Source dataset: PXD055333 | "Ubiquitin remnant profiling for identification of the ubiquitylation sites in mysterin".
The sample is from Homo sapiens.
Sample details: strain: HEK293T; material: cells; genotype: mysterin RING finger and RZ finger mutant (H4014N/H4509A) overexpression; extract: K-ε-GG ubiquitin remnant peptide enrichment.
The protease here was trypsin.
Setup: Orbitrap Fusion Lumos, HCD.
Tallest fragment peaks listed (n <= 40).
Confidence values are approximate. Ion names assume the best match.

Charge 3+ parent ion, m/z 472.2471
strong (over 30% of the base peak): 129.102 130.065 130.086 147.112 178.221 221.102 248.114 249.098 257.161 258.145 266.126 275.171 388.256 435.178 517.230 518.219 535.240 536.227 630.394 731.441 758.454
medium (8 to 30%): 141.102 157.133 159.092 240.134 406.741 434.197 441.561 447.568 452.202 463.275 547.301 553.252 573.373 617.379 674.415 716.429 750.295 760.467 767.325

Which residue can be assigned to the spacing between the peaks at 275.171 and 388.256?
They sit 113.085 apart, and that matches leucine or isoleucine (L/I) (residue mass 113.084).

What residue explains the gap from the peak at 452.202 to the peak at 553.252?
The spacing comes out at 101.050. That corresponds to threonine (T), residue mass 101.048.

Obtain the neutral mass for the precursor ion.
1413.719 Da, obtained as 3 × (m/z − 1.00728).

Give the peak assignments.
147.112 is y1 +K | 275.171 is y2 +Q | 388.256 is y3 +I | 630.394 is y4 +K(gg) | 731.441 is y5 +T | 266.126 is b2 +QH | 452.202 is b3 +W | 553.252 is b4 +T | 129.102 is y1-H2O | 130.086 is y1-NH3 | 257.161 is y2-H2O | 258.145 is y2-NH3 | 248.114 is b2-H2O | 249.098 is b2-NH3 | 434.197 is b3-H2O | 435.178 is b3-NH3 | 535.240 is b4-H2O | 536.227 is b4-NH3 | 767.325 is b6-H2O | 159.092 is Imm-W

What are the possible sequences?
{"QHWTMTK(gg)IQK": "99%"}

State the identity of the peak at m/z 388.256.
That's y3 at m/z 388.256, in other words the last 3 residues (IQK), charge 1+.

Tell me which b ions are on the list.
b2, b3 and b4.

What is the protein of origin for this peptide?
Transcription intermediary factor 1-beta (TRIM28, Q13263), residues 331 to 340.

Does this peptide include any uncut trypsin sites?
No missed sites.